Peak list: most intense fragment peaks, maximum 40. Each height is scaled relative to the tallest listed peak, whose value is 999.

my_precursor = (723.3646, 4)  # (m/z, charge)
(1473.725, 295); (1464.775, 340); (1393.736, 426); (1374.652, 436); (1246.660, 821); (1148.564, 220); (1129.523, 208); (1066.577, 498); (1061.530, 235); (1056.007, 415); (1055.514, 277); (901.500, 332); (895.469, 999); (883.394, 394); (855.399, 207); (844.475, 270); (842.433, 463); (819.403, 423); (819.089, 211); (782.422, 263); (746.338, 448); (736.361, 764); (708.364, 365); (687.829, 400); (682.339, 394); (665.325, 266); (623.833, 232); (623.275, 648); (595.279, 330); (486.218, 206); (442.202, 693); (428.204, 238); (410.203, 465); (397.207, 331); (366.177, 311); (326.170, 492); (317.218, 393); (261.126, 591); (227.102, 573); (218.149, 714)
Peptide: IM[+15.9949]AGELDHLPEVAFYM[+57.0215]VGGIEEVVAK
ID confidence: 25%
Alternatives: IM[+15.9949]AGELDHLPE[+57.0215]VAFYMVGGIEEVVAK (10%)
Precursor neutral mass: 2889.429 Da
Peaks accounted for (top candidate): 218.149: y(2); 317.218: y(3); 844.475: y(8); 901.500: y(9); 261.126: b(2); 746.338: b(7); 883.394: b(8); 442.202: b(8)++; 682.339: b(7)-CH4SO; 819.403: b(8)-CH4SO; 855.399: a(8); 326.170: internal PEV; 366.177: internal LDH; 397.207: internal PEVA

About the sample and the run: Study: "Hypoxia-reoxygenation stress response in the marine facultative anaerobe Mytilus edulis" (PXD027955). The sample was obtained from Mytilus edulis. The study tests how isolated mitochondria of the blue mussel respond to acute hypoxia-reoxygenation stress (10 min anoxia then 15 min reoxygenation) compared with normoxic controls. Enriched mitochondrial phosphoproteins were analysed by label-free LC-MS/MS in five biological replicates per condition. Sample conditions: material: digestive gland mitochondria; extract: phosphoprotein enrichment; treatment: hypoxia-reoxygenation (10 min anoxia, 15 min reoxygenation). Digestion enzyme: trypsin. Instrument = Q Exactive.